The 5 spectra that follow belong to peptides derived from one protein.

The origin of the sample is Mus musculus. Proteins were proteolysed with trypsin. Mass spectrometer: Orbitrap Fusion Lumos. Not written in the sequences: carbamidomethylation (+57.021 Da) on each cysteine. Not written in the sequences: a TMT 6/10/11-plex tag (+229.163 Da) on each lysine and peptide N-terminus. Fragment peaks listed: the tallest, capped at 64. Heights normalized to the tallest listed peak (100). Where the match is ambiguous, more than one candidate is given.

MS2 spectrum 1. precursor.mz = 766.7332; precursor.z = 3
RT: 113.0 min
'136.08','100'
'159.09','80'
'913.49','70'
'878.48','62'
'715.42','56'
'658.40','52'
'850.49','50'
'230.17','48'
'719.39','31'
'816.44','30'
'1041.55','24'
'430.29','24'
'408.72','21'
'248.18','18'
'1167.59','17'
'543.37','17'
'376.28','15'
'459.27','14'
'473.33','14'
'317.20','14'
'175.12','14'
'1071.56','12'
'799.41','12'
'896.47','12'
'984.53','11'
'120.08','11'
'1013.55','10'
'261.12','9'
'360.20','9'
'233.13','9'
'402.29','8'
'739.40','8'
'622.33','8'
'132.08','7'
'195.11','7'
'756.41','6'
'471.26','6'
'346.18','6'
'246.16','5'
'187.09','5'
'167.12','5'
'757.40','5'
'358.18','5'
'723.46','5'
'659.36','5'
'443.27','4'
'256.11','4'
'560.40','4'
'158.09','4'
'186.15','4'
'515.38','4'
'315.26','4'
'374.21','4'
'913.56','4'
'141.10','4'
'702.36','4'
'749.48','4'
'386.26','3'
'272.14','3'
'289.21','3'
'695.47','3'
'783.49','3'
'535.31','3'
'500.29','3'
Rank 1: SLLDGYYWSAPPPYLGNR
Est. probability: 99%
Fragment matches: imm(Y) 136.08 | imm(W) 159.09 | y8 913.49 | b6 878.48 | b5 715.42 | b4 658.40 | a6 850.49 | intact tag 230.17 | y6 719.39 | y7 816.44 | b7 1041.55 | b2 430.29 | y7^2 408.72 | b3 543.37 | y4 459.27 | b1 317.20 | y1 175.12 | y10 1071.56 | y7-NH3 799.41 | y8-NH3 896.47 | y9 984.53 | a7 1013.55 | int(PY) 261.12 | y6^2 360.20 | int(PY-CO) 233.13 | a2 402.29 | y5 622.33 | int(PP) 195.11 | int(PPYL) 471.26 | y3 346.18 | int(PP-CO) 167.12 | int(PPY) 358.18 | y1-NH3 158.09 | a3 515.38 | int(PYL) 374.21 | y6-NH3 702.36 | y2-NH3 272.14 | a1 289.21

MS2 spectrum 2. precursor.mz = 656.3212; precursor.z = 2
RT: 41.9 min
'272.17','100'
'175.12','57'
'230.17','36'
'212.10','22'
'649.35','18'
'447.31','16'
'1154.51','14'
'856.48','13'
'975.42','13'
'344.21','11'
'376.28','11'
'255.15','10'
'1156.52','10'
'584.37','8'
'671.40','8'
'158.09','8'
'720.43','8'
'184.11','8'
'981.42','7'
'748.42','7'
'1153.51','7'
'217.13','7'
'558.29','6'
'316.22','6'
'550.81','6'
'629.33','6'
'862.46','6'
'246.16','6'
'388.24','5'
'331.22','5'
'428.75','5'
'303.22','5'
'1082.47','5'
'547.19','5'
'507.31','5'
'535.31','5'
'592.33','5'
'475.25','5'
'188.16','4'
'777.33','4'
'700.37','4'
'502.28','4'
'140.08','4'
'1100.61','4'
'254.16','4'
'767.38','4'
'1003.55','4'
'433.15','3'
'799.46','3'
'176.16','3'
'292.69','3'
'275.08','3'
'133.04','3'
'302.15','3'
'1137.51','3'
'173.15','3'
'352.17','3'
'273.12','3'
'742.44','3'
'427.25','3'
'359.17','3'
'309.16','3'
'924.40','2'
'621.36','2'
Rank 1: TGFGGVNCDR
Est. probability: 99%
Fragment matches: y1 175.12 | intact tag 230.17 | b5 649.35 | y1-NH3 158.09 | a6 720.43 | y9 981.42 | b6 748.42 | b7 862.46 | b2 388.24 | b1 331.22 | a1 303.22 | y4-NH3 547.19 | a3 507.31 | b3 535.31 | b4 592.33 | y7 777.33 | y3-NH3 433.15 | imm(C(cam)) 133.04 | b9 1137.51 | y2-NH3 273.12 | y8 924.40 | a5 621.36

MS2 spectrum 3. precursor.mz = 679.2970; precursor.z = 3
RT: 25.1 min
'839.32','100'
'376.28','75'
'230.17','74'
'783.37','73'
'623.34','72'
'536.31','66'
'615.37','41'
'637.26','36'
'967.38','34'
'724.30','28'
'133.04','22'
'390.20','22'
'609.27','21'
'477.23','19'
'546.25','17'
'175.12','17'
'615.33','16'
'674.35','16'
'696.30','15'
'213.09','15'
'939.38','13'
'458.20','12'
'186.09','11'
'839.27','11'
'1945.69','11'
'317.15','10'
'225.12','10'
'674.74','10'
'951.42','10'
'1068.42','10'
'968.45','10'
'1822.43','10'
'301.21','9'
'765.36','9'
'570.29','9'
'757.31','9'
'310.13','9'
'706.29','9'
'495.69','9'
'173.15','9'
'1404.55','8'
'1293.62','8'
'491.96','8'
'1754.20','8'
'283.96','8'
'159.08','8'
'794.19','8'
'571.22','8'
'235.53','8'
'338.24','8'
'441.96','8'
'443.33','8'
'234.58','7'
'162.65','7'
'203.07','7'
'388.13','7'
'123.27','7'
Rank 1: CSCSDQTGQCSCK
Est. probability: 99%
Fragment matches: b5 839.32 | y1 376.28 | intact tag 230.17 | y4 783.37 | y3 623.34 | y2 536.31 | b3 637.26 | b6 967.38 | b4 724.30 | imm(C(cam)) 133.04 | b1 390.20 | a3 609.27 | b2 477.23 | a4 696.30 | a6 939.38 | int(GQ) 186.09 | y6-NH3 951.42 | b7 1068.42 | y6 968.45 | y4-H2O 765.36 | b4-H2O 706.29 | int(TG) 159.08 | int(SD) 203.07

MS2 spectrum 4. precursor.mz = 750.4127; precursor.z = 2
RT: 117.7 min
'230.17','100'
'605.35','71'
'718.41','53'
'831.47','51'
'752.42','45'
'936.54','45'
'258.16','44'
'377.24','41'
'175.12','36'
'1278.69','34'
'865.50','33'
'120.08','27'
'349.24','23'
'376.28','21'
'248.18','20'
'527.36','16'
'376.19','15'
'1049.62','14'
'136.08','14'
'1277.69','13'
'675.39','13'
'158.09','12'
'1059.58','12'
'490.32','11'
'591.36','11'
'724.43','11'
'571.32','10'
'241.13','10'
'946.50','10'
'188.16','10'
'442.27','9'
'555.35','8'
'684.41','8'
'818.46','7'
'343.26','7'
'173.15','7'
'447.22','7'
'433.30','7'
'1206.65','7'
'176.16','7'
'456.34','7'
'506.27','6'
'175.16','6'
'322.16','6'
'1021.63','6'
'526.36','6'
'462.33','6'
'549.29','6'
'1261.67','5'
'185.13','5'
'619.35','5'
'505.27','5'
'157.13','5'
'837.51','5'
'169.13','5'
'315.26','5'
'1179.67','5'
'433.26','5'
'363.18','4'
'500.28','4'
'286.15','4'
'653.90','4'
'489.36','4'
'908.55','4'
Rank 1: FIDFLAIEM[+15.9949]R
Est. probability: 99%
Fragment matches: intact tag 230.17 | b3 605.35 | precursor-CH4SO^2 718.41 | y7-CH4SO 831.47 | b4 752.42 | b6 936.54 | y2-CH4SO 258.16 | b1 377.24 | y1 175.12 | b5 865.50 | imm(F) 120.08 | a1 349.24 | int(IDF) 376.19 | b7 1049.62 | y1-NH3 158.09 | y9-CH4SO 1059.58 | b2 490.32 | a4 724.43 | y5-CH4SO 571.32 | y8-CH4SO 946.50 | y6-CH4SO 684.41 | int(DFLA) 447.22 | y2 322.16 | a7 1021.63 | a2 462.33 | a5 837.51 | y4-CH4SO 500.28 | a6 908.55

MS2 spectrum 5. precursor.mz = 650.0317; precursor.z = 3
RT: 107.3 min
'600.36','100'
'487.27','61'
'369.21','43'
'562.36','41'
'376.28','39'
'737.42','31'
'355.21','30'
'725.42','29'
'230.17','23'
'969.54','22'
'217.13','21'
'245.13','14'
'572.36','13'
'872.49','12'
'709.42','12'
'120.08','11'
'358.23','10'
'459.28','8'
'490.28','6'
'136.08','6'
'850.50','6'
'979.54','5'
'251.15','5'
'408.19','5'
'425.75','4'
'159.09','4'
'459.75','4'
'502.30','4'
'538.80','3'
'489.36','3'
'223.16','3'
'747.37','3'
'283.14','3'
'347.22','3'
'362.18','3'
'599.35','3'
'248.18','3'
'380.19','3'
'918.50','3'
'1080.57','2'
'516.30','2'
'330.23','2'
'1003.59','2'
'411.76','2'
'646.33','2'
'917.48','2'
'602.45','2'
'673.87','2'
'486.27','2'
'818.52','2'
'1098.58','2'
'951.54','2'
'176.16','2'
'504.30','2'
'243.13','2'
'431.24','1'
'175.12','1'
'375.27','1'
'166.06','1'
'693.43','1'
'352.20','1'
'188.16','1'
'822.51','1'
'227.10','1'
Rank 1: QELHLEPFYWK
Est. probability: 99%
Fragment matches: b3 600.36 | b2 487.27 | b4^2 369.21 | y2 562.36 | y1 376.28 | b4 737.42 | y3 725.42 | intact tag 230.17 | y5 969.54 | int(PF-CO) 217.13 | int(PF) 245.13 | a3 572.36 | y4 872.49 | a4 709.42 | imm(F) 120.08 | b1 358.23 | a2 459.28 | b6^2 490.28 | imm(Y) 136.08 | b5 850.50 | b6 979.54 | int(LH) 251.15 | int(PFY) 408.19 | b5^2 425.75 | imm(W) 159.09 | b7^2 538.80 | int(LH-CO) 223.16 | int(ELH-H2O) 362.18 | int(ELH) 380.19 | y6-H2O 1080.57 | a1 330.23 | y6 1098.58 | a6 951.54 | int(EL) 243.13 | a5 822.51 | int(EP) 227.10

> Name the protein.
Laminin subunit alpha-2 (Lama2, Q60675).